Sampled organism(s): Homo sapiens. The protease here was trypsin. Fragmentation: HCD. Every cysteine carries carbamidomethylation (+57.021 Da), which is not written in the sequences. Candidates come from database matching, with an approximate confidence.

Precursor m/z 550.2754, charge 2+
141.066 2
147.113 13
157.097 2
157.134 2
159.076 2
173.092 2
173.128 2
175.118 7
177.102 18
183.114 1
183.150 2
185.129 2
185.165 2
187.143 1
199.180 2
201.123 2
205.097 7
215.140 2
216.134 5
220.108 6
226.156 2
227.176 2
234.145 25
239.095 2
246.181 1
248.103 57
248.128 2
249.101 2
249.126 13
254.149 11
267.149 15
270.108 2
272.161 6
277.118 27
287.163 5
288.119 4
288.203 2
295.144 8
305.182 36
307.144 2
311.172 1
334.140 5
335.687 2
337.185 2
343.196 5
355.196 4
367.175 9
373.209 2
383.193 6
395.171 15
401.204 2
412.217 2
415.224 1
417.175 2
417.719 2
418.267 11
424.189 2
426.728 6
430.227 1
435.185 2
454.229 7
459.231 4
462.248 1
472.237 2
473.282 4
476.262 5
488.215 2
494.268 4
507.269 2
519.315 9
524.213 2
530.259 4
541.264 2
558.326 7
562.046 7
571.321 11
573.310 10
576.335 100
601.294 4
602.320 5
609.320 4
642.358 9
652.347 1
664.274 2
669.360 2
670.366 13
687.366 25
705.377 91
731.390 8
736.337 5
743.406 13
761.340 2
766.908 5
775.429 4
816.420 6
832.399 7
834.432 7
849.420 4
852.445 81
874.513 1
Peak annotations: y1 147.113, y2 234.145, y3 305.182, y4 418.267, y5 519.315, y6 576.335, y7 705.377, y8 852.445, y8^2 426.728, b2 248.103, b3 395.171, b4 524.213, y2-H2O 216.134, y6-H2O 558.326, y7-H2O 687.366, y8-H2O 834.432, y8-H2O^2 417.719, b6-H2O 664.274, a2 220.108, a3 367.175, prec-H2O^2 541.264, internal GT-H2O 141.066, internal IA-CO 157.134, internal GT 159.076, internal IA 185.129, internal TI-CO 187.143, internal TI 215.140, internal GTI-H2O 254.149, internal FF-CO 267.149, internal EGT-H2O 270.108, internal GTI 272.161, internal FE 277.118, internal EGT 288.119, internal FF 295.144, internal FEG 334.140, internal GTIA 343.196, internal TIAS 373.209, internal EGTI 401.204, internal FFE 424.189, internal FEGT 435.185
Proposed sequence: (carb)-GFFEGTIASK [0.99]
Modified residues: carbamylation on the N-terminus
Molecular formula: C50H74N12O16
Theoretical neutral mass: 1098.5346 Da
Precursor mass error: +1.5 ppm
Explained intensity: 70%
Bonds covered: 8 of 9
From protein: Coatomer subunit alpha (COPA, P53621)
Species: Homo sapiens
Precursor neutral mass: 1098.536 Da
Residues whose order the peaks leave open: G1-F2